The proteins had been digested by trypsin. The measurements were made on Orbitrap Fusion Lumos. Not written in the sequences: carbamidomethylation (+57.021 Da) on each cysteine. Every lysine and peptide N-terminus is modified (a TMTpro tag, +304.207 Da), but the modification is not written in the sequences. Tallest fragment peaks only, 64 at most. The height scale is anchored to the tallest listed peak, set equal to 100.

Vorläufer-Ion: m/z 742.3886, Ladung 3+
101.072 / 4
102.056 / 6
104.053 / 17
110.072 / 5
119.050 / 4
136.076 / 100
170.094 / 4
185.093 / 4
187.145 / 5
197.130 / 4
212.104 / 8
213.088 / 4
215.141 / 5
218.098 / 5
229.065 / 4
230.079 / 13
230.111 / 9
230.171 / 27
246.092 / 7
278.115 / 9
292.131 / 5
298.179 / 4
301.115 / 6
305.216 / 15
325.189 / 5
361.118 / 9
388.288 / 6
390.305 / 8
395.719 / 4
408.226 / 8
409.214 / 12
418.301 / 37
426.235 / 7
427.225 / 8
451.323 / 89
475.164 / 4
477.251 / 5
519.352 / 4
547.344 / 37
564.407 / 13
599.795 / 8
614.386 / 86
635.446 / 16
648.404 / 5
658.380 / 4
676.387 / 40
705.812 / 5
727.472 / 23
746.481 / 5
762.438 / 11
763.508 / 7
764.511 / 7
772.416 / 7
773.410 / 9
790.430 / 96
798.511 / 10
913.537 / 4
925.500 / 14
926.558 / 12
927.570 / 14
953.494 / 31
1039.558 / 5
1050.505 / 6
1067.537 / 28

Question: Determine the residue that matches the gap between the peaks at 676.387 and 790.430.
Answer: Between the peaks lies a gap of 114.043, matching asparagine (N), for which the residue mass is 114.043.

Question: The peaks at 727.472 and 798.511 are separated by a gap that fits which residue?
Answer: The spacing of 71.039 matches alanine (A), whose residue mass is 71.037.

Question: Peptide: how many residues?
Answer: Residue count: 13.

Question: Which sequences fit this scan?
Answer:
* LEENYNMNDALYK	near certain

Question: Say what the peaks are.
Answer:
136.076	immonium Y
790.430	b4
451.323	y1
614.386	y2
676.387	b3
547.344	b2
418.301	b1
953.494	b5
1067.537	b6
727.472	y3
104.053	immonium M
305.216	tag ion
925.500	a5
230.079	internal ND
762.438	a4
798.511	y4
278.115	internal NY
361.118	internal MND
773.410	b4-NH3
390.305	a1
772.416	b4-H2O
246.092	internal NM
1050.505	b6-NH3
301.115	internal NDA
102.056	immonium E
218.098	internal NM-CO
658.380	b3-H2O
913.537	y5
519.352	a2
475.164	internal NMND

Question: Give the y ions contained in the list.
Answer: y1, y2, y3, y4 and y5.